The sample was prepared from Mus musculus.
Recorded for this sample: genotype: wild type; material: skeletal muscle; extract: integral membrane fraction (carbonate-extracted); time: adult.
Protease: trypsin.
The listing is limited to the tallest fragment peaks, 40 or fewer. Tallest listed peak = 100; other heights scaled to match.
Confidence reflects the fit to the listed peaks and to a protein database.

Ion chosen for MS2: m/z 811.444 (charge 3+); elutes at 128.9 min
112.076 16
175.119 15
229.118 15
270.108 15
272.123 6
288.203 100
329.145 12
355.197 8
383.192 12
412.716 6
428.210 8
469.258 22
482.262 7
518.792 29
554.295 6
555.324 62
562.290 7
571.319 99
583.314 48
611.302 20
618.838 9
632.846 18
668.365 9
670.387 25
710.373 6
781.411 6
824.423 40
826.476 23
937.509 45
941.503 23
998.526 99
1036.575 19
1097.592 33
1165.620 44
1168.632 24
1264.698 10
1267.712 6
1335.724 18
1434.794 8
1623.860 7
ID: ARDIVPGDIVEVAVGDK[Formyl]VPADIR
Confidence in the match: 45%
Alternative assignments: ARDIVPGDIVEVAVGDK[Formyl]VPADLR (45%)
Observed mass: 2431.310 Da
Matched peaks, taking the likeliest candidate:
175.12 y1
288.20 y2
571.32 y5
670.39 y6
826.48 y7
941.50 y8
998.53 y9
1097.59 y10
1168.63 y11
555.32 b5
824.42 b8
412.72 b8 2+
937.51 b9
469.26 b9 2+
1036.58 b10
518.79 b10 2+
1165.62 b11
583.31 b11 2+
1264.70 b12
632.85 b12 2+
1335.72 b13
668.37 b13 2+
1434.79 b14
554.30 y5-NH3
229.12 DI internal
270.11 PGD internal
272.12 DK[Formyl] internal
329.15 GDK[Formyl] internal
383.19 PGDI internal
428.21 VGDK[Formyl] internal
482.26 PGDIV internal
611.30 PGDIVE internal